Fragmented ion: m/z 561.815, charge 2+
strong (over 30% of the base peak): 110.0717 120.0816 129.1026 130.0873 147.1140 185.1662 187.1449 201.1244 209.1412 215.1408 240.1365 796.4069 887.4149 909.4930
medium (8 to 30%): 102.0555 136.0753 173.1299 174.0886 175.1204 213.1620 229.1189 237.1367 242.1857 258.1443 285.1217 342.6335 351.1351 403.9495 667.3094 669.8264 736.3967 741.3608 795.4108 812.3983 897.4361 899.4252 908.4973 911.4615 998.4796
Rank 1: TILKEESFR, almost certain
Formula: C50H83N13O16
Calculated monoisotopic mass: 1121.6081 Da
Protein: Mitochondrial aspartate-glutamate transporter AGC1 (AGC1, Q12482)
Measured neutral mass: 1121.615 Da
Stretches of unproven order: T1-I2, E5-F8
Peak assignments: 102.0555 imm E, 120.0816 imm F, 175.1204 y1, 187.1449 a2, 215.1408 b2, 667.3094 y5, 795.4108 y6, 908.4973 y7

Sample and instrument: The material is from Saccharomyces cerevisiae. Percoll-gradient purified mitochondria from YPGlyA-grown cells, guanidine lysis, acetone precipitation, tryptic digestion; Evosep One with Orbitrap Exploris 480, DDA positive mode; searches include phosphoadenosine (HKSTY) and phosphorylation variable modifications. Recorded for this sample: material: mitochondria; genotype: wild type; method: Orbitrap Exploris 480, DDA positive mode. Proteolytic enzyme: trypsin. MS2 fragmentation method: HCD.